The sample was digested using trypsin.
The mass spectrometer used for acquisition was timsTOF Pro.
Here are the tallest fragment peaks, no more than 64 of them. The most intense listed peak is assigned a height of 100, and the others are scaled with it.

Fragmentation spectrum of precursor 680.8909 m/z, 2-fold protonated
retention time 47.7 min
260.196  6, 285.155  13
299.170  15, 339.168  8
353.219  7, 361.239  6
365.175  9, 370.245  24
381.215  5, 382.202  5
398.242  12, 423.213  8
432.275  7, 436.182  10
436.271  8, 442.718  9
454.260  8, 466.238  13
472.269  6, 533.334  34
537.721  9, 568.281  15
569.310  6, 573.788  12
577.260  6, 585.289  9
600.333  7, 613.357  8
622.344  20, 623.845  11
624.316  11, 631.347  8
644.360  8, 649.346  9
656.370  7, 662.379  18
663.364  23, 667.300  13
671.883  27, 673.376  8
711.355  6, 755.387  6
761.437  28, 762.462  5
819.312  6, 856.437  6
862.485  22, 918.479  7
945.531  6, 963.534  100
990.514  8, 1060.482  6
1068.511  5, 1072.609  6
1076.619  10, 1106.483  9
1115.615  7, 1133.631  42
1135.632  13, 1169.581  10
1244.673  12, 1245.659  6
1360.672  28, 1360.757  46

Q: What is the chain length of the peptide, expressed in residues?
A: A total of 13 residues.

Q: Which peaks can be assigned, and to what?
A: 260.196 [y2 +IK], 361.239 [y3 +T], 432.275 [y4 +A], 533.334 [y5 +T], 662.379 [y6 +E], 761.437 [y7 +V], 862.485 [y8 +T], 963.534 [y9 +T], 1076.619 [y10 +I], 1133.631 [y11 +G], 631.347 [y12(2+) +Q], 285.155 [b3 +VQG], 398.242 [b4 +I], 600.333 [b6 +TT], 644.360 [y6-18], 945.531 [y9-18], 1115.615 [y11-18], 1244.673 [y12-17], 622.344 [y12-18(2+)], 381.215 [b4-17], 370.245 [a4], 671.883 [prec-18(2+)], 1360.757 [prec], 299.170 [internal-QGI]

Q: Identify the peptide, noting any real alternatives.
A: VQGITTVETATIK, 0.99

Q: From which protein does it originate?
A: Outer membrane receptor proteins, mostly Fe transport (SAMN05444388_10399, A0A1M5KK44), residues 118 to 130.